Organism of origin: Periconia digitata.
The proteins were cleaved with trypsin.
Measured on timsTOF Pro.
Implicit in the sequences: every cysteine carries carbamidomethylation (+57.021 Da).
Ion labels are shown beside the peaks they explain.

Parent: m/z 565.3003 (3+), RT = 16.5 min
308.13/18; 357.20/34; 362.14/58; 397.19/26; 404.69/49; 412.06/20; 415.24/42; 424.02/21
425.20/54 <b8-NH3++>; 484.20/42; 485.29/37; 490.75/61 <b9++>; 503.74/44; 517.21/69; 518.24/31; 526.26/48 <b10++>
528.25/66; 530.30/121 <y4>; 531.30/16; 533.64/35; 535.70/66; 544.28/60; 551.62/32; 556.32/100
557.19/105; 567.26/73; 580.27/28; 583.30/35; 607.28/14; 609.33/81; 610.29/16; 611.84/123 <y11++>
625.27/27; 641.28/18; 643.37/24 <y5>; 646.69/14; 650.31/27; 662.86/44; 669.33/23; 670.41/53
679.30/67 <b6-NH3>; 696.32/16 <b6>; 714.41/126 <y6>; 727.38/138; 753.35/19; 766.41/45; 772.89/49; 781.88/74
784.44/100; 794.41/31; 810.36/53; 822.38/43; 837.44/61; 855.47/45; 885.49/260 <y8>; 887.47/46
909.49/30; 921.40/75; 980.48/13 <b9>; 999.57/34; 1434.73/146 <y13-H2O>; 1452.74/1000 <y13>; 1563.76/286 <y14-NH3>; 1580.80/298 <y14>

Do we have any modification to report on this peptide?
No, there is none to report.

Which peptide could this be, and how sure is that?
LQETSHLGNALVQQR
How sure: high

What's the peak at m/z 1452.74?
That's y13 at m/z 1452.74, in other words the last 13 residues (ETSHLGNALVQQR), charge 1+.

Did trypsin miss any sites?
Count: 0.